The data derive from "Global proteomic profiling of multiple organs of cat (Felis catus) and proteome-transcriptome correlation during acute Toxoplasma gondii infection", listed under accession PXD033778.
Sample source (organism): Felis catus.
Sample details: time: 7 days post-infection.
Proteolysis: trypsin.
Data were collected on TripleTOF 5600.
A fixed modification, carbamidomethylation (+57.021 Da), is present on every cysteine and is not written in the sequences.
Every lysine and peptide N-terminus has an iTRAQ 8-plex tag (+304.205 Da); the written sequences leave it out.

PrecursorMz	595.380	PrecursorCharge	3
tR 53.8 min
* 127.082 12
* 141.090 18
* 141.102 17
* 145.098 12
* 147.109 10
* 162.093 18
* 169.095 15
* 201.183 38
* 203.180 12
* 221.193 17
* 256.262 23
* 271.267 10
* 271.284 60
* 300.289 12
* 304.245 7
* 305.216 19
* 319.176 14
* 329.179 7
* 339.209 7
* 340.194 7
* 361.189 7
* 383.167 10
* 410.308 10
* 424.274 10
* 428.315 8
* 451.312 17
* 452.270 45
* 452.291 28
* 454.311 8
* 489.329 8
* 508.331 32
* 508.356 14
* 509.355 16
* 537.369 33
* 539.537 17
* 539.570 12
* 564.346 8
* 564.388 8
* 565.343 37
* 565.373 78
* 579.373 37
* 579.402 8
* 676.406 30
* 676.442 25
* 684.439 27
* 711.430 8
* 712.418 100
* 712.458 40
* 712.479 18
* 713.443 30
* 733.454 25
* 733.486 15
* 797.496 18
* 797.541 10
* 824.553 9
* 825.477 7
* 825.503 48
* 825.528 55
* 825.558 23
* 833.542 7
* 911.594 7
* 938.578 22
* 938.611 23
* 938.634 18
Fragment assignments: 565.373 b2 | 825.528 b4 | 579.373 y3 | 537.369 a2 | 508.331 y2 | 452.291 b1 | 684.439 a3 | 733.454 y5 | 676.442 y4 | 938.611 b5 | 305.216 tag ion | 451.312 y1
Proposed sequence: FLFLLLGPAGK - confident, 99%
Modifications: only the fixed ones | Elemental formula: C74[13C]14H142N18[15N]2O18 | Calculated mass: 1783.1221 Da | Intensity explained: 30% | Bond coverage: 9 of 10 | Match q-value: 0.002